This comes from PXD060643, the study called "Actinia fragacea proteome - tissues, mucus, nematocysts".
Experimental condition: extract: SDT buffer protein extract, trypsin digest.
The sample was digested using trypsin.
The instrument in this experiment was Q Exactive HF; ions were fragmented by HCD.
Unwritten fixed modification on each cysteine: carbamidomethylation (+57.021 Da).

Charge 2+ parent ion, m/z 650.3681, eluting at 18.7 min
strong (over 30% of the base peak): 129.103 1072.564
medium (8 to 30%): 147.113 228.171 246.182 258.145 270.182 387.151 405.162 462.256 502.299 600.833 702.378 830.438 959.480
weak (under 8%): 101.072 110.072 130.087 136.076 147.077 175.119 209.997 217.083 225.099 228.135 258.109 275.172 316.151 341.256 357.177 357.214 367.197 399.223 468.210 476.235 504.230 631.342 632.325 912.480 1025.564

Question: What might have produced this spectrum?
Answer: VKLEQAENLQK
Assignment confidence: confident
Other candidates: none

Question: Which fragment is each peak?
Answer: 147.11 = y1, 275.17 = y2, 502.30 = y4, 631.34 = y5, 702.38 = y6, 830.44 = y7, 959.48 = y8, 1072.56 = y9, 600.83 = y10++, 228.17 = b2, 341.26 = b3, 912.48 = b8, 1025.56 = b9, 129.10 = y1-H2O, 130.09 = y1-NH3, 258.15 = y2-NH3, 357.18 = internal ENL, 101.07 = Q immonium